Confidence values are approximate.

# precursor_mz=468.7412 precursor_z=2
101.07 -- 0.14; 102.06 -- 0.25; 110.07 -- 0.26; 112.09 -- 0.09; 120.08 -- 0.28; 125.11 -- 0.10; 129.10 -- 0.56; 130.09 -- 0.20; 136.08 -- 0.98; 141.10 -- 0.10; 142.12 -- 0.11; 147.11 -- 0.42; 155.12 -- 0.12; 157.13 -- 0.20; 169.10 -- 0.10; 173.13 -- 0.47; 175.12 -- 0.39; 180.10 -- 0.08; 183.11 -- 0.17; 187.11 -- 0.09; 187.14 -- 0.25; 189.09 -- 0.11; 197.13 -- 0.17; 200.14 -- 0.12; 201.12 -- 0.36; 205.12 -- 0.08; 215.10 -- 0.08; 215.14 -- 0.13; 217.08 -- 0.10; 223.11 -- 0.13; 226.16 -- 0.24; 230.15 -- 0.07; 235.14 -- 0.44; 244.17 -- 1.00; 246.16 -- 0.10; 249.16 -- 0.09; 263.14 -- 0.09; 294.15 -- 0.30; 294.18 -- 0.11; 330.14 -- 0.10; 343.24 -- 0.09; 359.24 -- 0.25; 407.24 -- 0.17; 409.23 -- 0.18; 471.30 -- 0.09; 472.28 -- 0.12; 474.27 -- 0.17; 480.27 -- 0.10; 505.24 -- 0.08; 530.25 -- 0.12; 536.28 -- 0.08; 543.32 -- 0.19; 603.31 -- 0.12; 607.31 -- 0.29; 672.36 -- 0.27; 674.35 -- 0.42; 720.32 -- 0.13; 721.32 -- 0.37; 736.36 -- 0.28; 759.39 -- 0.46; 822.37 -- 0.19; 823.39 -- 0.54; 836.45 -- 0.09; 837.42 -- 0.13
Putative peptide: LSEAELM[Oxidation]K
Assignment confidence: firm, 99%
Lower-ranked matches: none
Mass error: +4.8 ppm
From protein: Optineurin (OPTN, Q96CV9)
Location: 320-327
Species: Homo sapiens
Precursor neutral mass: 935.468 Da
Labelled peaks: 147.11 is y1; 294.15 is y2; 407.24 is y3; 536.28 is y4; 607.31 is y5; 736.36 is y6; 823.39 is y7; 201.12 is b2; 530.25 is b5; 129.10 is y1-H2O; 130.09 is y1-NH3; 230.15 is y2-CH4SO; 343.24 is y3-CH4SO; 543.32 is y5-CH4SO; 672.36 is y6-CH4SO; 759.39 is y7-CH4SO; 183.11 is b2-H2O; 173.13 is a2; 102.06 is immonium E

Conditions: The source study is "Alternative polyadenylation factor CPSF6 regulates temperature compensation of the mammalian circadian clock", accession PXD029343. The sample was taken from Homo sapiens. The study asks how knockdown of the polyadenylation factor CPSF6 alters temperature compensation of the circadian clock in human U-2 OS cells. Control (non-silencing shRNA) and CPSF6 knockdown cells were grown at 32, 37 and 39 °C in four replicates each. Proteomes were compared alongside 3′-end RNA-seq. The sample: strain: U-2 OS; material: cells. Proteins were proteolysed with trypsin. Instrument: Q Exactive HF; fragmentation: HCD.